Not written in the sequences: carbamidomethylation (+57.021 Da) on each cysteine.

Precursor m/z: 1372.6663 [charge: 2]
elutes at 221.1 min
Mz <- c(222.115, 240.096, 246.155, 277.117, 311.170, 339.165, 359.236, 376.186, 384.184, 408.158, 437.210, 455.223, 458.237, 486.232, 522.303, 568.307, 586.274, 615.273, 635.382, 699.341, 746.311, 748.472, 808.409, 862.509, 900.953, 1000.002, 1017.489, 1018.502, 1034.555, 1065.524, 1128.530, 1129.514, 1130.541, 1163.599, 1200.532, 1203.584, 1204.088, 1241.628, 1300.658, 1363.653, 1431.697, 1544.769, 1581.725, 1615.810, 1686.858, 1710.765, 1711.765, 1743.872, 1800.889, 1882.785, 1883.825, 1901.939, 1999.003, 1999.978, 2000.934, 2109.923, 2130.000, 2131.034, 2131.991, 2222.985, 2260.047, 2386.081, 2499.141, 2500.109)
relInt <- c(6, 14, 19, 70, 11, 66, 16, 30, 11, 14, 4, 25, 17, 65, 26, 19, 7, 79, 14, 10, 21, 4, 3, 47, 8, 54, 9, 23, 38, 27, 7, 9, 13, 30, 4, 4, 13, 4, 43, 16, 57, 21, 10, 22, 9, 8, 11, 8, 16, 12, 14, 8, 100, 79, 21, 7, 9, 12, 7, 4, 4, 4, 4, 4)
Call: (-17.03)-QQVFEMPTGGAAIMHEGDNLLYLAR (confidence 99%)
Modified residues: cyclisation to pyroglutamate on the N-terminus
Elemental formula: C121H186N32O37S2
Precursor error: +3.0 ppm
Share of listed intensity explained: 81%
Bond coverage: 21 of 24
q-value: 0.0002
Neutral mass: 2743.318 Da
Residues whose order the peaks leave open: Q1-Q2, G17-D18, A24-R25
Peaks accounted for: b2 240.096, y2 246.155, int FE 277.117, a3 311.170, b3 339.165, y3 359.236, int VFE 376.186, int PTGGA 384.184, int FEM 408.158, int PTGGAA 455.223, a4 458.237, b4 486.232, y4 522.303, b5 615.273, y5 635.382, b6 746.311, y6 748.472, y14²⁺ 808.409, y7 862.509, y17²⁺ 900.953, y19²⁺ 1000.002, y9 1034.555, y20²⁺ 1065.524, b11 1129.514, y10 1163.599, b12 1200.532, y22²⁺ 1203.584, y11 1300.658, prec-H2O²⁺ 1363.653, y12 1431.697, y13 1544.769, b15 1581.725, y14 1615.810, y15 1686.858, b16 1710.765, b16+i 1711.765, y16 1743.872, y17 1800.889, b18 1882.785, y18 1901.939, y19 1999.003, b20 2109.923, y20 2130.000, b21 2222.985, b22 2386.081, b23 2499.141

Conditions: Species: Phormidium sp. OSCR. Protein cleavage by trypsin. MS2 spectra: HCD, acquired on Q Exactive.